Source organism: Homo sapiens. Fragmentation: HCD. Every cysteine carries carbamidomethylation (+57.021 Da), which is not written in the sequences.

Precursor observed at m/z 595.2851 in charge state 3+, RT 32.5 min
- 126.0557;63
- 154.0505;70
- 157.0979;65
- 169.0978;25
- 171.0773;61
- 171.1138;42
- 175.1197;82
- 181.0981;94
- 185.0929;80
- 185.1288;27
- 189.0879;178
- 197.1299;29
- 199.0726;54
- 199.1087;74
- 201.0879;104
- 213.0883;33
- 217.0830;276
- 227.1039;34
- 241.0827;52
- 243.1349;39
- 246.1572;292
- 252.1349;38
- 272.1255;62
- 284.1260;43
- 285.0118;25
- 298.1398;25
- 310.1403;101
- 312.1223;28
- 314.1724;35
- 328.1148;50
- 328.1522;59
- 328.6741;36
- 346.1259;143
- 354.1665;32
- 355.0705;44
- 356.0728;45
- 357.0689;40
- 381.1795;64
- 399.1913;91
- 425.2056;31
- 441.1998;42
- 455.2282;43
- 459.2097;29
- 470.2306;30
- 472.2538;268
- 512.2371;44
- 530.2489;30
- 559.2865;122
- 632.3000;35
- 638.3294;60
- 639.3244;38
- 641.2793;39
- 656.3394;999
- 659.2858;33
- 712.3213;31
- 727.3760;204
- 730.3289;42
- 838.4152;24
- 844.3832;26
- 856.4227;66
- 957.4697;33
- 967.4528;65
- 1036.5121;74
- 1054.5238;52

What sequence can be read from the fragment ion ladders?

Precursor: m/z 595.2851; charge: 3+; neutral mass: 1782.833 Da.

y series (read from the C-terminus; start 19.018, water plus a proton):
y1 175.1197: +156.1019 = R
y2 246.1572: +71.0375 = A
y4 472.2538: +226.0966 = a gap that may be E + P (this step gives no order)
y5 559.2865: +87.0327 = S
y6 656.3394: +97.0529 = P
y7 727.3760: +71.0366 = A
y8 856.4227: +129.0467 = E
y9 957.4697: +101.0470 = T
y10 1054.5238: +97.0541 = P
From the last y ion to the intact peptide (MH+): 729.32 = an unresolved gap

Start at 1.007 (a proton) and follow the b series from the N-terminus:
b2 217.0830: +216.0757 = a gap that may be D + T, or E + S (this step gives no order)
b3 346.1259: +129.0429 = E
b4 459.2097: +113.0838 = L/I
b5 530.2489: +71.0392 = A
b6 659.2858: +129.0369 = E
b7 730.3289: +71.0431 = A

So far the sequence reads [216.0757 Da]ELAEAPTEAPS[226.0966 Da]AR, with masses in place of the unread parts. Mass does not tell L from I, so L stands for either.

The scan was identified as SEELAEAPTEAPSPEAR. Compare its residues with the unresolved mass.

- SE: calculated 216.075, observed 216.0757
- PE: calculated 226.095, observed 226.0966
The peptide's calculated mass is 1782.827 Da.

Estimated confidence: 99%
Fragment annotation: 656.3394 y_6; 246.1572 y_2; 217.0830 b_2; 472.2538 y_4; 727.3760 y_7; 189.0879 a_2; 346.1259 b_3; 559.2865 y_5; 201.0879 internal AE; 310.1403 internal PTE-H2O; 181.0981 internal PT-H2O; 399.1913 internal EAPT; 175.1197 y_1; 185.0929 internal PS; 199.1087 internal PT; 1036.5121 y_10-H2O; 856.4227 y_8; 157.0979 internal PS-CO; 272.1255 internal AEA; 638.3294 y_6-H2O; 328.1522 internal PTE; 199.0726 b_2-H2O; 1054.5238 y_10; 328.1148 b_3-H2O; 512.2371 b_5-H2O; 455.2282 y_4-NH3; 730.3289 b_7; 171.1138 internal PT-CO; 441.1998 b_4-H2O; 243.1349 internal EL; 641.2793 b_6-H2O; 328.6741 y_6²⁺; 314.1724 internal ELA; 227.1039 internal PE; 659.2858 b_6; 957.4697 y_9; 712.3213 b_7-H2O; 470.2306 y_9-H2O²⁺; 530.2489 b_5; 459.2097 b_4; 185.1288 internal LA; 169.0978 internal AP; 298.1398 internal EAP; 838.4152 y_8-H2O